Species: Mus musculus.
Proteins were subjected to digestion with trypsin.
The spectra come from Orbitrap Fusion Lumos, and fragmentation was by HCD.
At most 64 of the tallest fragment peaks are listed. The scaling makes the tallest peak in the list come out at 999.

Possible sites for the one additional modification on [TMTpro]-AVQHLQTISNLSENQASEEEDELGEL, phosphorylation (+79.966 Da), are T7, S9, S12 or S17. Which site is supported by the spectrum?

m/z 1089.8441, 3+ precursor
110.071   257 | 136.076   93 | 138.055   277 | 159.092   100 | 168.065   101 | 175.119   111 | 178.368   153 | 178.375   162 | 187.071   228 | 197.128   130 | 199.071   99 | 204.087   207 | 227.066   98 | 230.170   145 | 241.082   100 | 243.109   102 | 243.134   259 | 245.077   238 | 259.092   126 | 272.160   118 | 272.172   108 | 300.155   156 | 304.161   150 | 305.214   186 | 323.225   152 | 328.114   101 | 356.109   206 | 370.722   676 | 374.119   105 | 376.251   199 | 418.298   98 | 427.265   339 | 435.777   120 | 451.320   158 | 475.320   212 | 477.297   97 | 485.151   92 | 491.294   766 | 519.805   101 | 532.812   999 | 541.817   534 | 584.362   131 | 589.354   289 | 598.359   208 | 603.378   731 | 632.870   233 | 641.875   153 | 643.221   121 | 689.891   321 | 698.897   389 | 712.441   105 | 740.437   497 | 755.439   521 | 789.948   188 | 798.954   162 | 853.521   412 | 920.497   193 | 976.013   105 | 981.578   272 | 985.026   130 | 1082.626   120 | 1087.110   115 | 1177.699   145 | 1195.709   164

The modified residue is S17: [TMTpro]-AVQHLQTISNLSENQAS[Phospho]EEEDELGEL. For b12^2 at 798.954 and b14^2 at 920.497, S17 gives a match and placement on S12 gives none. Putting the modification on S17 matches b10^2 at 698.897, b11^2 at 755.439 and b14^2 at 920.497; putting it on S9 does not. A modification at S17 accounts for b7^2 at 541.817, b10^2 at 698.897 and b11^2 at 755.439, whereas one at T7 does not.

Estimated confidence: 0.95
Peak identities:
376.251	b1
475.320	b2
603.378	b3
740.437	b4
370.722	b4^2
853.521	b5
427.265	b5^2
981.578	b6
491.294	b6^2
1082.626	b7
541.817	b7^2
1195.709	b8
598.359	b8^2
641.875	b9^2
698.897	b10^2
755.439	b11^2
798.954	b12^2
920.497	b14^2
243.134	y2-H2O
300.155	y3-H2O
532.812	b7-H2O^2
1177.699	b8-H2O
589.354	b8-H2O^2
632.870	b9-H2O^2
689.891	b10-H2O^2
789.948	b12-H2O^2
976.013	b15-NH3^2
712.441	a4
187.071	internal GE
227.066	internal ED-H2O
241.082	internal EE-H2O
243.109	internal NQ
245.077	internal ED
259.092	internal EE
356.109	internal EED-H2O
374.119	internal EED
110.071	imm H
305.214	cleaved tag